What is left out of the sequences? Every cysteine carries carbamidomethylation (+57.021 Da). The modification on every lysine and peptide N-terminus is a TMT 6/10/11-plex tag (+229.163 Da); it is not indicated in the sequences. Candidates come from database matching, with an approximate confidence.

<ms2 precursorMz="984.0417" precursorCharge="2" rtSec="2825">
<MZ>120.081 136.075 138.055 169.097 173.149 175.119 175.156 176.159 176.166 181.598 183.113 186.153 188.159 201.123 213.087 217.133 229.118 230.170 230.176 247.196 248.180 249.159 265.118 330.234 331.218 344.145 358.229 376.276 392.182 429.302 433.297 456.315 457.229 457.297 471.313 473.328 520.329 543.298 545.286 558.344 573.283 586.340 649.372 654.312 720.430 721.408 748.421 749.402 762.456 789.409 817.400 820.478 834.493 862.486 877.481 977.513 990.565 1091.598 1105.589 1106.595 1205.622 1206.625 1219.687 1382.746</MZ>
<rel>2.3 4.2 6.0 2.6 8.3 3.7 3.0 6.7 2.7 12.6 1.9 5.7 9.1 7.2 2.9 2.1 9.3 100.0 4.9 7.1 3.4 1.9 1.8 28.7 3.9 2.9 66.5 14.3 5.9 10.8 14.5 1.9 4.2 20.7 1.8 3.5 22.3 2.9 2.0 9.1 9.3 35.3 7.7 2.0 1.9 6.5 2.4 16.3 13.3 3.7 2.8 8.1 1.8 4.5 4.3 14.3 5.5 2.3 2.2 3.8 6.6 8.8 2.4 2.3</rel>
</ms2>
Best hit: QVEYLDLDLESGK (99%)
PTMs: only the fixed ones | Backbone bonds with an ion: 12 of 12 | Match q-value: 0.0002 | Precursor neutral mass: 1966.069 Da | Residues whose order the peaks leave open: none
Peak identities:
| m/z | ion |
|---|---|
| 136.08 | immonium Y |
| 201.12 | int VE-CO |
| 229.12 | int VE |
| 230.17 | cleaved tag |
| 330.23 | a1 |
| 344.15 | int DLD |
| 358.23 | b1 |
| 376.28 | y1 |
| 392.18 | int VEY |
| 429.30 | a2 |
| 433.30 | y2 |
| 457.23 | int LDLD |
| 457.30 | b2 |
| 520.33 | y3 |
| 558.34 | a3 |
| 586.34 | b3 |
| 649.37 | y4 |
| 721.41 | a4 |
| 749.40 | b4 |
| 762.46 | y5 |
| 834.49 | a5 |
| 862.49 | b5 |
| 877.48 | y6 |
| 977.51 | b6 |
| 990.57 | y7 |
| 1105.59 | y8 |
| 1205.62 | b8 |
| 1206.63 | b8 iso1 |

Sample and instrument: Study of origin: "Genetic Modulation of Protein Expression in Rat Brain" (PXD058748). The sample was prepared from Rattus norvegicus. Sample conditions: material: whole brain. Peptides were produced with trypsin as the protease. The mass spectrometer used was Orbitrap Fusion, with HCD as the fragmentation method.